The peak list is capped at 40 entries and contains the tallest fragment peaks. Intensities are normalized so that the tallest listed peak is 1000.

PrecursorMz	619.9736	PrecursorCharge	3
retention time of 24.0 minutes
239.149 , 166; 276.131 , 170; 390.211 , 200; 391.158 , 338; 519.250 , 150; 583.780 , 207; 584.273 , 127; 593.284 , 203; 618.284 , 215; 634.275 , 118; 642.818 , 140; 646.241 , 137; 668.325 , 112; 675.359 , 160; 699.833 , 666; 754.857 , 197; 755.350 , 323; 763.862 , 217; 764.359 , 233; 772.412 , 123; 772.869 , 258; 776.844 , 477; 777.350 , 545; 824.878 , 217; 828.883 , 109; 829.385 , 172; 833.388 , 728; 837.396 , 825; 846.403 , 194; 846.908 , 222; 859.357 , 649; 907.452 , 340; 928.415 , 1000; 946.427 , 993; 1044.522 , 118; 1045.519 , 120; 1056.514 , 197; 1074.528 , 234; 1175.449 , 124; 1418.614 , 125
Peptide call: unknown
Neutral mass: 1856.899 Da

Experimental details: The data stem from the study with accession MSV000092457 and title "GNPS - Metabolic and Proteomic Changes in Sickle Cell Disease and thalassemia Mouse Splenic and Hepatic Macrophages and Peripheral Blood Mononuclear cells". The sample is from Mus musculus. Sample details: material: spleen macrophages; health: beta-thalassemia; genotype: Hbbth3/+ (heterozygous beta1/beta2 globin deletion). The sample was digested using trypsin. Measurements were performed with timsTOF Pro 2 as the instrument.